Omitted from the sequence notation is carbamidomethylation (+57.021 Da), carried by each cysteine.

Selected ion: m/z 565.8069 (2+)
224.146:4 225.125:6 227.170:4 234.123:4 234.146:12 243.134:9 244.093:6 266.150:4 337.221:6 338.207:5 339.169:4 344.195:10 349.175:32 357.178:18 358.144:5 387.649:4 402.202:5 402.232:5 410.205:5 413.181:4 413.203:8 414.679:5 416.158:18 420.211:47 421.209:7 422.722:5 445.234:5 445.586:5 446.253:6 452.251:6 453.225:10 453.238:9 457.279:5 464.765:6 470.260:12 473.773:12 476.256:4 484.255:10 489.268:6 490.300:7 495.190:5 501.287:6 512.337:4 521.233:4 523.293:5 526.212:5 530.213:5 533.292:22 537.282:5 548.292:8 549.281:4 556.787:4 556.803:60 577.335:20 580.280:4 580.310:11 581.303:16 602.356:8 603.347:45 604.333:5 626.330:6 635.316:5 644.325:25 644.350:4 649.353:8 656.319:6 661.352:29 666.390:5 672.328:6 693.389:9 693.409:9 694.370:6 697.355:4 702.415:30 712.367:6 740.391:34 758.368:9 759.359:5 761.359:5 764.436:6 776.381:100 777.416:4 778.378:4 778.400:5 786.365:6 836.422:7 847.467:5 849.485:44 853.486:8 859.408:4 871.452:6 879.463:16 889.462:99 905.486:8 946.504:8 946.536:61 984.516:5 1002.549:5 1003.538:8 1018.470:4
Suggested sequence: QLIDQIADSK 99%
Monoisotopic mass: 1129.5979 Da; Error: +1.2 ppm; Bonds covered: 9 of 9; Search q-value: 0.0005; Source protein: Uncharacterized protein (XAT740_LOCUS32803, A0A815J1Q7); Protein positions: 88-97; Observed mass: 1129.599 Da
Peak annotations:
m/z 234.146: y(2)
m/z 349.175: y(3)
m/z 420.211: y(4)
m/z 533.292: y(5)
m/z 661.352: y(6)
m/z 776.381: y(7)
m/z 889.462: y(8)
m/z 445.234: y(8)^2
m/z 1002.549: y(9)
m/z 470.260: b(4)
m/z 984.516: b(9)
m/z 402.202: y(4)-18
m/z 644.325: y(6)-17
m/z 758.368: y(7)-18
m/z 759.359: y(7)-17
m/z 871.452: y(8)-18
m/z 225.125: b(2)-17
m/z 337.221: b(3)-18
m/z 338.207: b(3)-17
m/z 452.251: b(4)-18
m/z 453.238: b(4)-17
m/z 580.310: b(5)-18
m/z 581.303: b(5)-17
m/z 693.389: b(6)-18
m/z 694.370: b(6)-17
m/z 764.436: b(7)-18
m/z 879.463: b(8)-18
m/z 556.803: p-18^2
m/z 244.093: int DQ
m/z 357.178: int IDQ

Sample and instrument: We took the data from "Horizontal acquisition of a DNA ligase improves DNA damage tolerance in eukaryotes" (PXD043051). The material is from Adineta vaga. Conditions of this sample: material: whole animal soluble protein extract. The peptides result from digestion with trypsin. Spectra from timsTOF Pro.